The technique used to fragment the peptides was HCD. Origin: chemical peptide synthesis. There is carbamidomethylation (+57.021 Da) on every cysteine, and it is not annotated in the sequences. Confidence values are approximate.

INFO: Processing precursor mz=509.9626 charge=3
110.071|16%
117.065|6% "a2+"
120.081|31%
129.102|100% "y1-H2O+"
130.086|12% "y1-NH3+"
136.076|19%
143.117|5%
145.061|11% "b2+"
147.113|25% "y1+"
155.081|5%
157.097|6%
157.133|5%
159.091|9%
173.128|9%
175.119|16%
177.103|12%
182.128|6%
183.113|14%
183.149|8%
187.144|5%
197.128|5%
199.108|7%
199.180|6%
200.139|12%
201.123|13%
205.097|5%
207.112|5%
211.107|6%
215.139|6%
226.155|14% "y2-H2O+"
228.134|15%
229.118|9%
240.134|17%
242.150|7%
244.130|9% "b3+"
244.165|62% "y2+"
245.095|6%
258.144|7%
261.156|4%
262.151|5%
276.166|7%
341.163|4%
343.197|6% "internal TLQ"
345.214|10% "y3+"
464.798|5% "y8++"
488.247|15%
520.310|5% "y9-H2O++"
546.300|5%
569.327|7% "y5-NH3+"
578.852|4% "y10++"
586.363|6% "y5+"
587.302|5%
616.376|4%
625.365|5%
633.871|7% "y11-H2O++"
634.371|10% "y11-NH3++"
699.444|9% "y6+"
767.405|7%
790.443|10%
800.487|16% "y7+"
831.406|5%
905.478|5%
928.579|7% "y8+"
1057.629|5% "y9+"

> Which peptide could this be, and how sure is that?
SGVQVEKTLQLTPK (99%)

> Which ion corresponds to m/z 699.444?
m/z 699.444 = y6+; the last 6 residues (LQLTPK), charge 1+.

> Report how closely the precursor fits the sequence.
Error -0.5 ppm vs. calculated m/z 509.9629.

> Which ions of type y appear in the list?
y1, y2, y3, y5, y6, y7, y8, y9 and y10.